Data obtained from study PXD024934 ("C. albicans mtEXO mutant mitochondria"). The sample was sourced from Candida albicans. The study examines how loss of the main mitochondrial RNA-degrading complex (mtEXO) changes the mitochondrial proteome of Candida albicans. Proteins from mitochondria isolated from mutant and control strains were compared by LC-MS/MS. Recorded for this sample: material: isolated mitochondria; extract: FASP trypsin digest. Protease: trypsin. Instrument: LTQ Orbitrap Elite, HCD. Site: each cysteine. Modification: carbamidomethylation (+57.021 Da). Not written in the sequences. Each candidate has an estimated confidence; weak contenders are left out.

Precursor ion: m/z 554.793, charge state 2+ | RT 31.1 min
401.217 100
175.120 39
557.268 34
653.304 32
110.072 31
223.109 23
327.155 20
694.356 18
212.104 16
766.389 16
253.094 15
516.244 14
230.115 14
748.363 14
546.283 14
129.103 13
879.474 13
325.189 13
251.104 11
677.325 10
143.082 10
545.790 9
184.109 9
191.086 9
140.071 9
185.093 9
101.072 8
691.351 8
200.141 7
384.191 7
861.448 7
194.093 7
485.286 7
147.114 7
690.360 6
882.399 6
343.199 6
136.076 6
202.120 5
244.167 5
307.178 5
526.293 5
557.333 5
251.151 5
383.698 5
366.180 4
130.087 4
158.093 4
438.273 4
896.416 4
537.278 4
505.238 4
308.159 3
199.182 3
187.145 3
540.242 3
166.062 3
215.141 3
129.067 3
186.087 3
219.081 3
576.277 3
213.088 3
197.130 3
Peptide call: QTLIHDPER
ID confidence: very high, 99%
Also possible: none
Theoretical neutral mass: 1107.5673 Da
Explained intensity: 60%
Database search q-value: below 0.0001
Source protein: Ferrochelatase (HEM15, Q59U72)
Measured neutral mass: 1107.571 Da
Order not fixed by the main ion series: Q1-T2, P7-E8
Matched peaks:
  175.120 y1
  401.217 y3
  516.244 y4
  653.304 y5
  327.155 y5(2+)
  766.389 y6
  383.698 y6(2+)
  879.474 y7
  230.115 b2
  343.199 b3
  158.093 y1-NH3
  384.191 y3-NH3
  212.104 b2-H2O
  213.088 b2-NH3
  325.189 b3-H2O
  438.273 b4-H2O
  690.360 b6-H2O
  691.351 b6-NH3
  101.072 a1
  202.120 a2
  545.790 prec-H2O(2+)
  546.283 prec-NH3(2+)
  187.145 internal TL-CO
  197.130 internal TL-H2O
  215.141 internal TL
  251.151 internal IH
  253.094 internal HD
  366.180 internal IHD
  110.072 Imm-H